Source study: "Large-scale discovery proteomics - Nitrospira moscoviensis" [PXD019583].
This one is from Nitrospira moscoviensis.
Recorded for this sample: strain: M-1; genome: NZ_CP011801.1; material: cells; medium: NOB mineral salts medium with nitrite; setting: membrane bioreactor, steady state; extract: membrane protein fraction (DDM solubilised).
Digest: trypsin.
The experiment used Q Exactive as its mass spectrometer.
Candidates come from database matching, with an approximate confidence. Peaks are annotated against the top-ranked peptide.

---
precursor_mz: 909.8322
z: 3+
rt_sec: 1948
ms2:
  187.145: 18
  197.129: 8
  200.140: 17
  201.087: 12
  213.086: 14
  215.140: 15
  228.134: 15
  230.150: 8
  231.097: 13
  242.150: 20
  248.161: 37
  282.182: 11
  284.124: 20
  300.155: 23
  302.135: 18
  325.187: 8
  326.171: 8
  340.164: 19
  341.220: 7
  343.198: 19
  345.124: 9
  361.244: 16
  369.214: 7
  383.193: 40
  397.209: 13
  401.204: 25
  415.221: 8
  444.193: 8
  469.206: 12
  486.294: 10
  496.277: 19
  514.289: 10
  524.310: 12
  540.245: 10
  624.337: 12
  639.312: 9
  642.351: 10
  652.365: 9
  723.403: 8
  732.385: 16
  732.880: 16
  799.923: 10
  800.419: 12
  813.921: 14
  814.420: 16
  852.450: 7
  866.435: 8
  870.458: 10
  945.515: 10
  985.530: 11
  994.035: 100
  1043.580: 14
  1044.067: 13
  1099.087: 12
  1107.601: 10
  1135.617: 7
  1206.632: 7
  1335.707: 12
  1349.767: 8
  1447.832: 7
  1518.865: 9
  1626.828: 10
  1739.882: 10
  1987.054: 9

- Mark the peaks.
  248.161: y2+; 361.244: y3+; 524.310: y4+; 652.365: y5+; 852.450: y7+; 1107.601: y9+; 1447.832: y12+; 1518.865: y13+; 945.515: y17++; 1987.054: y18+; 994.035: y18++; 1043.580: y19++; 300.155: b3+; 401.204: b4+; 514.289: b5+; 642.351: b6+; 230.150: y2-H2O+; 985.530: y18-NH3++; 1099.087: y20-NH3++; 383.193: b4-H2O+; 496.277: b5-H2O+; 624.337: b6-H2O+; 723.403: b7-H2O+; 486.294: a5+; 187.145: int. TI-CO; 197.129: int. VP; 200.140: int. QV-CO; 201.087: int. AE; 213.086: int. ET-H2O; 215.140: int. TI; 228.134: int. QV; 231.097: int. ET; 242.150: int. IQ; 284.124: int. AET-H2O; 302.135: int. AET; 325.187: int. QVP; 340.164: int. PGGQ; 341.220: int. IQV; 343.198: int. TIQ; 415.221: int. AETI; 469.206: int. PGGQE; 540.245: int. PGGQEA

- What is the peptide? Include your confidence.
  1) VAETIQVPGGQEAVQLRVAEQYITK [very strong]

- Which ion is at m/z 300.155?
  The signal at m/z 300.155 is annotated b3+: the first 3 residues (VAE), charge 1+.